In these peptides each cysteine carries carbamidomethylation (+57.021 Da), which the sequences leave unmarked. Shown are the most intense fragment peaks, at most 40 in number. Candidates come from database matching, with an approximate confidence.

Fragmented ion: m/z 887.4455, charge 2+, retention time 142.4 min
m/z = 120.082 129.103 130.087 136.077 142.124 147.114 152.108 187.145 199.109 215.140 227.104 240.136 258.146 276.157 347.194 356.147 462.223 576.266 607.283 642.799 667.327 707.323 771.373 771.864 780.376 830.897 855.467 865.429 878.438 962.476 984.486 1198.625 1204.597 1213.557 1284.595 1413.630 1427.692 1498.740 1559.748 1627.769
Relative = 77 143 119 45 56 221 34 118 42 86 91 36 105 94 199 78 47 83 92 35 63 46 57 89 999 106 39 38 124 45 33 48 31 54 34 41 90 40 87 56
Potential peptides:
1. LTPEEIERMVNDAEK	0.99
Modified residues: none
Calculated monoisotopic mass: 1772.8615 Da
Precursor mass error: +8.4 ppm
Species: Homo sapiens
Neutral mass: 1772.876 Da
Order not fixed by the main ion series: P3-E4, I6-E7, R8-V10
Matched peaks:
- 129.103: y(1)-18
- 130.087: y(1)-17
- 147.114: y(1)
- 187.145: a(2)
- 199.109: internal-TP
- 215.140: b(2)
- 227.104: internal-PE
- 258.146: y(2)-18
- 276.157: y(2)
- 347.194: y(3)
- 356.147: internal-PEE
- 462.223: y(4)
- 576.266: y(5)
- 667.327: y(11)^2
- 771.373: y(13)-18^2
- 771.864: y(13)-17^2
- 780.376: y(13)^2
- 830.897: y(14)^2
- 878.438: parent-18^2
- 962.476: y(8)
- 1198.625: b(10)
- 1204.597: y(10)
- 1427.692: b(12)
- 1498.740: b(13)
- 1559.748: y(13)
- 1627.769: b(14)

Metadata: This one is from Homo sapiens. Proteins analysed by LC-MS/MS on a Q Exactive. Recorded for this sample: method: Q Exactive, LC-MS/MS. Digestion enzyme: trypsin. Precursors were fragmented using HCD.